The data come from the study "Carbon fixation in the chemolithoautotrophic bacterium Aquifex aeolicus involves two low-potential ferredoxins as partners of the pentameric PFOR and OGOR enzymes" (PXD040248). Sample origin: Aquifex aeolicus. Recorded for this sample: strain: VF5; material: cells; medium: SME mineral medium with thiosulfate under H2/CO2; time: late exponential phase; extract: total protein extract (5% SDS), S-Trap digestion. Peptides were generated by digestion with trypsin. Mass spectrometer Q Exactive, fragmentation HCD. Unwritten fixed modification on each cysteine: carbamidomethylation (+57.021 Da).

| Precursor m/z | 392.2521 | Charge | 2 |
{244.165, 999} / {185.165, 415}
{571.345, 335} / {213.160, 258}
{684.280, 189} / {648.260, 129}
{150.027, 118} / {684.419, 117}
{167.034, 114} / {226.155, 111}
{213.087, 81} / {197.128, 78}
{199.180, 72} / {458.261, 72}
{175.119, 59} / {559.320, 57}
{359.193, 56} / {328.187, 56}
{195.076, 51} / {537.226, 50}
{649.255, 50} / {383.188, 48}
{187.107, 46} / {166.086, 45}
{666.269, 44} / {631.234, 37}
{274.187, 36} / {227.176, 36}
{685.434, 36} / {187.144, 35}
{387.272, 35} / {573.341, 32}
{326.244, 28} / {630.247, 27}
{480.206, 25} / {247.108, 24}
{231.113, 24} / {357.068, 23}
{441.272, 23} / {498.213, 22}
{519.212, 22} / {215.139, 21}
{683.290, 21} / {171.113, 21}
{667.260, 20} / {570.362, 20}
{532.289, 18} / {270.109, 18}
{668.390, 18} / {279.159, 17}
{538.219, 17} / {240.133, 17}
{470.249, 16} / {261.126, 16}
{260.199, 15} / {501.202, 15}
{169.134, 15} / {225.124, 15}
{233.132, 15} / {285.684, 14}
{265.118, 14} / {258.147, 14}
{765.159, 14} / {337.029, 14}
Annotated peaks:
185.17  a2
199.18  int. LI-28
213.09  int. DP
213.16  b2
226.16  y2-18
227.18  int. LI
244.17  y2
326.24  b3
328.19  int. IVD
359.19  y3
441.27  int. LIVD
458.26  y4
571.35  y5
Proposed sequence: VLIVDPK [confident, 99%]
Elemental formula: C37H66N8O10 | Matched intensity: 57% | Bond coverage: 4 of 6 | Species: Aquifex aeolicus